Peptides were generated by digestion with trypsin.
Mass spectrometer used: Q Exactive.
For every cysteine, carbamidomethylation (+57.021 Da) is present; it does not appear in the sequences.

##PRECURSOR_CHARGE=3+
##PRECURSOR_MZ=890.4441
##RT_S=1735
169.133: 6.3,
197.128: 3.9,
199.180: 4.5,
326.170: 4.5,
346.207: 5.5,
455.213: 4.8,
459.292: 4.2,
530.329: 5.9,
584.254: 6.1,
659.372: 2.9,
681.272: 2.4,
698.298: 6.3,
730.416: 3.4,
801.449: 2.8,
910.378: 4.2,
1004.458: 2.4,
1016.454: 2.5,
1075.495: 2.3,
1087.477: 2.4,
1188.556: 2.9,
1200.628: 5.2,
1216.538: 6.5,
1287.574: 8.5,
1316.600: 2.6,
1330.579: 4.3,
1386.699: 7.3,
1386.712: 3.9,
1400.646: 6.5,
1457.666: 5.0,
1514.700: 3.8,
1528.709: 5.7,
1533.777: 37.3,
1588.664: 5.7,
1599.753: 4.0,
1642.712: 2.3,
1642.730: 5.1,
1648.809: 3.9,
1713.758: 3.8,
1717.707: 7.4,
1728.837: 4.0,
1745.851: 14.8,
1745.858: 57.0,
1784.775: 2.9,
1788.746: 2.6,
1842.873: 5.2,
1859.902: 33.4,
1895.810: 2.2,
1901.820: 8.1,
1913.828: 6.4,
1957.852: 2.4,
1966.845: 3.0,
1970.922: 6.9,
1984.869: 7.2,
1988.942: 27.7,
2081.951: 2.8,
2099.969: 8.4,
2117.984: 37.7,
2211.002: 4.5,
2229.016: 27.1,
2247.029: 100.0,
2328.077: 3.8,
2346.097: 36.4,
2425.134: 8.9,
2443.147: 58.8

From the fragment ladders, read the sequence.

Precursor m/z 890.4441, charge 3+, neutral mass 2668.310 Da.

y fragments, read from the C-terminus, starting with one water and one proton (19.018):
y 346.207: +327.189 = a stretch of undetermined residues
y 459.292: +113.085 = L/I
y 530.329: +71.037 = A
y 659.372: +129.043 = E
y 801.449: +142.077 = a mass that would fit A + A
y 1200.628: +399.179 = a stretch of undetermined residues
y 1386.712: +186.084 = W
y 1533.777: +147.065 = F
y 1648.809: +115.032 = D
y 1745.858: +97.049 = P
y 1859.902: +114.044 = N
y 1988.942: +129.040 = E
y 2117.984: +129.042 = E
y 2247.029: +129.045 = E
y 2346.097: +99.068 = V
y 2443.147: +97.050 = P
Intact peptide (MH+) less the final y ion: 226.17 = a mass that would fit L/I + L/I

Sequence with mass gaps: [226.17]PVEEENPDFW[399.179][142.077]EAL[327.189]. L stands for leucine or isoleucine, which have the same mass.

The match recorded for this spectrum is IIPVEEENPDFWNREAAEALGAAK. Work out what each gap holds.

226.17 = II (calculated 226.168)
399.179 = NRE (calculated 399.187)
142.077 = AA (calculated 142.074)
327.189 = GAAK (calculated 327.191)
Calculated mass 2668.313 Da; observed 2668.310 Da.

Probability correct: 99%
Annotation: PV-CO internal at 169.133, PV internal at 197.128, a2 at 199.180, PVE internal at 326.170, y4 at 346.207, PVEE internal at 455.213, y5 at 459.292, y6 at 530.329, PVEEE internal at 584.254, y7 at 659.372, PVEEEN internal at 698.298, y9 at 801.449, y12 at 1200.628, y13 at 1386.712, y14 at 1533.777, y15 at 1648.809, y16-NH3 at 1728.837, y16 at 1745.858, y17-NH3 at 1842.873, y17 at 1859.902, y18-H2O at 1970.922, y18 at 1988.942, y19-H2O at 2099.969, y19 at 2117.984, y20-H2O at 2229.016, y20 at 2247.029, y21-H2O at 2328.077, y21 at 2346.097, y22-H2O at 2425.134, y22 at 2443.147